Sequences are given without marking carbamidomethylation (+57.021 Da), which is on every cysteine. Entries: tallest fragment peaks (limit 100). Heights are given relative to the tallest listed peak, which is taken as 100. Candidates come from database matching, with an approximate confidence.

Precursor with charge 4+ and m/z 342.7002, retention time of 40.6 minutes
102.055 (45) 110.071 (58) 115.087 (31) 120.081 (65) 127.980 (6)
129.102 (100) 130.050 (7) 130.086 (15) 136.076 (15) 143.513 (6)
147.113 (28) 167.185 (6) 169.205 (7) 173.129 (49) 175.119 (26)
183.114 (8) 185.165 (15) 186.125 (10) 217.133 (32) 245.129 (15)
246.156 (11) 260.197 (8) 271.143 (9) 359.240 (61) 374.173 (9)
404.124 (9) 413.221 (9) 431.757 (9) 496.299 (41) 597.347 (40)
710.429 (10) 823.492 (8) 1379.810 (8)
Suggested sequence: GKPFEVLTHLAR
Estimated confidence: 99%
Close rivals: none in contention
Modified residues: none; Molecular formula: C63H102N18O16; Explained intensity: 57%; Bonds covered: 7 of 11; Neutral mass: 1366.772 Da; Order not fixed by the main ion series: G1-K2, P3-V6
Fragment annotation:
y(1)	175.119
y(2)	246.156
y(3)	359.240
y(4)	496.299
y(5)	597.347
y(6)	710.429
b(2)	186.125
b(4)-NH3	413.221
b(5)-H2O++	271.143
int PF-CO	217.133
int PF	245.129
int PFE	374.173
immonium E	102.055
immonium H	110.071
immonium F	120.081

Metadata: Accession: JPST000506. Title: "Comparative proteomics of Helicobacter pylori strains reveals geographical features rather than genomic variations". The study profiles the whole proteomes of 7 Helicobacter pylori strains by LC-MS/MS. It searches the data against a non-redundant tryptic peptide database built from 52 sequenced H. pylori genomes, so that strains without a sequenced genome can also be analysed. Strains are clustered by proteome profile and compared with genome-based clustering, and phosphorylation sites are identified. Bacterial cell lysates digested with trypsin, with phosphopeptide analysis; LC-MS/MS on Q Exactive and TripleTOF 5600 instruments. The sample: organism: Helicobacter pylori. Enzyme: trypsin.